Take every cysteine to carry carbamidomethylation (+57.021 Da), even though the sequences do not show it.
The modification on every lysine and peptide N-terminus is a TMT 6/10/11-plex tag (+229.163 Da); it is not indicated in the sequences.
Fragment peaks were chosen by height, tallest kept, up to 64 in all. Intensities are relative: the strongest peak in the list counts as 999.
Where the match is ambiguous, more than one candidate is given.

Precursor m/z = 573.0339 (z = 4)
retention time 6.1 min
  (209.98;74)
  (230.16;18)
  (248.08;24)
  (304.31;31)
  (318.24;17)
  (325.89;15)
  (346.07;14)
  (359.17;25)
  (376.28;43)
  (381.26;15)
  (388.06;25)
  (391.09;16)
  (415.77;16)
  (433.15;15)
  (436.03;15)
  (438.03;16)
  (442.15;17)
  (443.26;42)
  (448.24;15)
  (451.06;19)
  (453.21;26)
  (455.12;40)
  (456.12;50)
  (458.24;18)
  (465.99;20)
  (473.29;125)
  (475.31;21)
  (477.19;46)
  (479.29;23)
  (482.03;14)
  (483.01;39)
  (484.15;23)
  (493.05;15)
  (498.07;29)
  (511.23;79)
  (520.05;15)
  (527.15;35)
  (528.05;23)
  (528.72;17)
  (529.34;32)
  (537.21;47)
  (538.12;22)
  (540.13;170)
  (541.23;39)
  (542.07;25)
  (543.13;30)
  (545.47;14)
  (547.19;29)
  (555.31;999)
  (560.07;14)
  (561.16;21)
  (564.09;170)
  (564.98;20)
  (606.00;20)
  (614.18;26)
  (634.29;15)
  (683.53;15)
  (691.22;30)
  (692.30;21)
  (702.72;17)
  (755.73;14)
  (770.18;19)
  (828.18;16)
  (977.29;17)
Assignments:
  376.28 y1 +K
  547.19 y4 +GGG
  691.22 y6 +GS
  443.26 y8++ +GH
  498.07 b4
  540.13 b11++
  359.17 y1-NH3
  473.29 y3-NH3
Putative peptide: PGGGHGSGGGQGPGDGHGSGGGK, probability 99%
PTMs: only the fixed ones
Calculated mass: 2288.1048 Da
Precursor error: +0.7 ppm
Matched intensity: 17%
Bond coverage: 6 of 22
Protein match: Insulin receptor substrate 4 (IRS4, O14654)
Species: Homo sapiens
Neutral mass: 2288.106 Da

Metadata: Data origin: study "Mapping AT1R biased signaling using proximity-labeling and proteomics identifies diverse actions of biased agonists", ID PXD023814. The sample was obtained from Homo sapiens. Sample conditions: material: cells (streptavidin-enriched proximity-labeled proteins); genotype: doxycycline-inducible AT1R-APEX overexpression; extract: biotin-streptavidin enrichment; method: TMT multiplexed labeling, Orbitrap. Enzymatic digestion was performed using trypsin. Precursors were fragmented using CID. Fragments were measured at unit resolution, so match them within 0.5 m/z.